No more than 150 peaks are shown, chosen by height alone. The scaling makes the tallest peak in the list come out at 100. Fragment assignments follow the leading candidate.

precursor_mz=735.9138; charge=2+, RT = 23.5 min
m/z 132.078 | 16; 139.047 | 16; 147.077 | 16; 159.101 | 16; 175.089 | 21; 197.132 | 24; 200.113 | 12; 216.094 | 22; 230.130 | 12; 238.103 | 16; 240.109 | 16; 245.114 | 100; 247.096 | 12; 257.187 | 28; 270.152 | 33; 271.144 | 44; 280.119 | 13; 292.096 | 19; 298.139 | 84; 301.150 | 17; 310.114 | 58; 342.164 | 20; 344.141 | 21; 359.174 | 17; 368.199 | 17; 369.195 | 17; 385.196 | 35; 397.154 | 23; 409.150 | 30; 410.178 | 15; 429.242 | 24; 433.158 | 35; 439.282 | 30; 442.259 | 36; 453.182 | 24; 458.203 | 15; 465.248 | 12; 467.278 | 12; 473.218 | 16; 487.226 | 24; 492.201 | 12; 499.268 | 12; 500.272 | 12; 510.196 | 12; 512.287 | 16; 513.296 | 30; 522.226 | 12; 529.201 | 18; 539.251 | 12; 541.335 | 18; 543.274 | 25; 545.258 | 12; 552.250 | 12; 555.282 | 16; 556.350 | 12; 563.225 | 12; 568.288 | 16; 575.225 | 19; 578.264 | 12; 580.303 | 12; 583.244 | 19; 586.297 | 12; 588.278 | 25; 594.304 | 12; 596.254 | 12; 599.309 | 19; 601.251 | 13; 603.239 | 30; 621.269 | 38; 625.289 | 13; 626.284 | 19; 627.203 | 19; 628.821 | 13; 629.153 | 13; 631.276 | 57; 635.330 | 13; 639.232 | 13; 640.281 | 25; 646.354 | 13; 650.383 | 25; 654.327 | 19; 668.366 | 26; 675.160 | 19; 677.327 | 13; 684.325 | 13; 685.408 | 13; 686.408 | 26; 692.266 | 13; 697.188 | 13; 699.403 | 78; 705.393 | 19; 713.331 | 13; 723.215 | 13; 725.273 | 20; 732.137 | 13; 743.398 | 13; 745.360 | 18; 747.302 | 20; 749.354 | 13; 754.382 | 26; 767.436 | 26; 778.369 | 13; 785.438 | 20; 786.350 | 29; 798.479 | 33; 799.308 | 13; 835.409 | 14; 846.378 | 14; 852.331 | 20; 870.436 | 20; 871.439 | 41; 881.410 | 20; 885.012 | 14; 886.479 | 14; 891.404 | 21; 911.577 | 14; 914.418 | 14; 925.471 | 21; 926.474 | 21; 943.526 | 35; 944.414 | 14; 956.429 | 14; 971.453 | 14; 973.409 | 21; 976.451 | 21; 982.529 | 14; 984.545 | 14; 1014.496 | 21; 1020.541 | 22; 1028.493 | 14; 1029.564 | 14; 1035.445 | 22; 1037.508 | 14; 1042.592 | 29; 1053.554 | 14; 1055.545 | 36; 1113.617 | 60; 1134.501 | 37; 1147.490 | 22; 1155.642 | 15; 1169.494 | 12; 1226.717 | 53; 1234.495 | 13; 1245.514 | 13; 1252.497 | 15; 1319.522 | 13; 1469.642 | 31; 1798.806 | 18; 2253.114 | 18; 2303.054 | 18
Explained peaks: 245.114 is y2+ | 487.226 is y4+ | 886.479 is y8+ | 943.526 is y9+ | 1042.592 is y10+ | 1155.642 is y11+ | 429.242 is b4+ | 785.438 is b8+ | 984.545 is b10+ | 1113.617 is b11+ | 1226.717 is b12+ | 925.471 is y9-H2O+ | 513.296 is y10-NH3++ | 298.139 is b3-H2O+ | 668.366 is b7-H2O+ | 767.436 is b8-H2O+ | 926.474 is y9-H2O+ isotope
Candidate: DTVIVGTVKAELPE
Est. probability: 0.99
PTMs: none; Chemical formula: C65H111N15O23; Monoisotopic mass: 1469.7977 Da; Mass error: +10.4 ppm; Share of listed intensity explained: 19%; Neutral mass: 1469.813 Da

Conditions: Source species: Homo sapiens. The sample: run type: fraction series; strain: IHW09061; material: HLA-homozygous B lymphoblastoid cells; medium: RPMI with 15% fetal bovine serum and sodium pyruvate; extract: HLA-DQ-bound peptides (SPVL3 antibody affinity eluate); fraction: RP-HPLC fraction 21. The analysis was done without digesting the sample with a protease. Recorded on TripleTOF 5600.